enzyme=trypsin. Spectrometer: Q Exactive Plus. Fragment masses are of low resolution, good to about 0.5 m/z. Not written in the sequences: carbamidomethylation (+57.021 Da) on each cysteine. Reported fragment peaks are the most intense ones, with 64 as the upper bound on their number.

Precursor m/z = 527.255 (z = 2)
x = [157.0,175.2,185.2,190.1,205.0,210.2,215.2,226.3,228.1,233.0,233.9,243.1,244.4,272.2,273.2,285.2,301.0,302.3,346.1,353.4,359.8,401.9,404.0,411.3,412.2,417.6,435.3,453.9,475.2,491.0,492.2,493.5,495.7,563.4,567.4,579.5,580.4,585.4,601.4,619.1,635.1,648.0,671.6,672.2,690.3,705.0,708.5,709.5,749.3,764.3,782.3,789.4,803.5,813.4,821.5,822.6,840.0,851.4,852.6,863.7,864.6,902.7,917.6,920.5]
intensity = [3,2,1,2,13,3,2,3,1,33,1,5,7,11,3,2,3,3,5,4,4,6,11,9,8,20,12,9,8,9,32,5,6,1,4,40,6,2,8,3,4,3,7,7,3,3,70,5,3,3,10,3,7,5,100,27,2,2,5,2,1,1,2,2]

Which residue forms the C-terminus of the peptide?
Arginine (R).

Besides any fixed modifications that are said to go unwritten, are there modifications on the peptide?
No, none.

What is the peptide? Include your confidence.
TMIESGYPR 0.99

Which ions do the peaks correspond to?
| m/z | ion |
|---|---|
| 175.2 | y1+ +R |
| 272.2 | y2+ +P |
| 435.3 | y3+ +Y |
| 492.2 | y4+ +G |
| 579.5 | y5+ +S |
| 708.5 | y6+ +E |
| 821.5 | y7+ +I |
| 411.3 | y7++ |
| 233.0 | b2+ +TM |
| 619.1 | b6+ |
| 782.3 | b7+ +Y |
| 157.0 | y1-H2O+ |
| 690.3 | y6-H2O+ |
| 764.3 | b7-H2O+ |
| 205.0 | a2+ |
| 851.4 | a8+ |
| 580.4 | y5+ isotope |
| 709.5 | y6+ isotope |
| 822.6 | y7+ isotope |

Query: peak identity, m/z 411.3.
Ion: y7++. m/z: 411.3. Corresponds to the last 7 residues (IESGYPR), charge 2+.

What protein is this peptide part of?
Teichoic acid poly(glycerol phosphate) polymerase (tagF, P13485), residues 532 to 540.